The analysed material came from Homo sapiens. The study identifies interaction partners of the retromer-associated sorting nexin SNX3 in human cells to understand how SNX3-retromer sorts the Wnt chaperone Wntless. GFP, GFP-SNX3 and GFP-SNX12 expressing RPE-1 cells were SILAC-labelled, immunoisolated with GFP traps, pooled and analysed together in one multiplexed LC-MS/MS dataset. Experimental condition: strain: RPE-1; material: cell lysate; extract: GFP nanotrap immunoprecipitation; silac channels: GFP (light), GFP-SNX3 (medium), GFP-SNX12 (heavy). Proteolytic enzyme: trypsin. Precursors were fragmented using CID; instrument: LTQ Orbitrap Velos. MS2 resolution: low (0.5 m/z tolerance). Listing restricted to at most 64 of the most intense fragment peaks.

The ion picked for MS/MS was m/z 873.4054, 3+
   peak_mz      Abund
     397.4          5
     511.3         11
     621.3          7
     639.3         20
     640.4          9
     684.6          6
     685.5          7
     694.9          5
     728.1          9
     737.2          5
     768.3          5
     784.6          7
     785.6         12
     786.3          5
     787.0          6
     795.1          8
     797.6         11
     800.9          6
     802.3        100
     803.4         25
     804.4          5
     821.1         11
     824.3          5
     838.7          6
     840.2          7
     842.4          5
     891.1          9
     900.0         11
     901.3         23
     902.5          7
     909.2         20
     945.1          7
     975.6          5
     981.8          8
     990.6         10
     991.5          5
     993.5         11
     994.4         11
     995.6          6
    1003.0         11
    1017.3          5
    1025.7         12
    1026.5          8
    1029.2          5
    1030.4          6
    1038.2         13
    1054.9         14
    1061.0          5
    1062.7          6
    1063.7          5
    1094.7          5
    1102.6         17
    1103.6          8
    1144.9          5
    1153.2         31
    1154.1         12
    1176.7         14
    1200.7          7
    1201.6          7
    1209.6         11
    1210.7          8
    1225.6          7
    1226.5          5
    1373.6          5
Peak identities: y4 511.3 | y5 639.3 | y6 802.3 | y7 901.3 | y8 1030.4 | y16^2 945.1 | y18^2 1038.2 | y20^2 1153.2 | y21^2 1209.6 | b12 1225.6 | b14^2 737.2 | b15^2 795.1 | b18^2 990.6 | b19^2 1054.9 | y5-H2O 621.3 | y17-H2O^2 993.5 | b17-H2O^2 900.0 | b17^2 or y15^2 909.2 | y19^2 or b20-H2O^2 1102.6 | y5 M+1 640.4 | y6 M+1 803.4 | y7 M+1 902.5 | b12 M+1 1226.5
Shortlist:
1. SLLTEADAGHTEFTDEVYQNESR[Label:13C(6)], 99%
Modifications: a heavy SILAC label on R23
Calculated monoisotopic mass: 2617.1875 Da
Precursor error: +2.6 ppm
Cleavages seen: 11 of 22
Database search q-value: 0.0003
Protein's organism: Homo sapiens
Neutral mass: 2617.194 Da
Residues the ladder does not order: S1-L2, T4-E5, A6-D7, A8-E12, F13-T14, N20-R23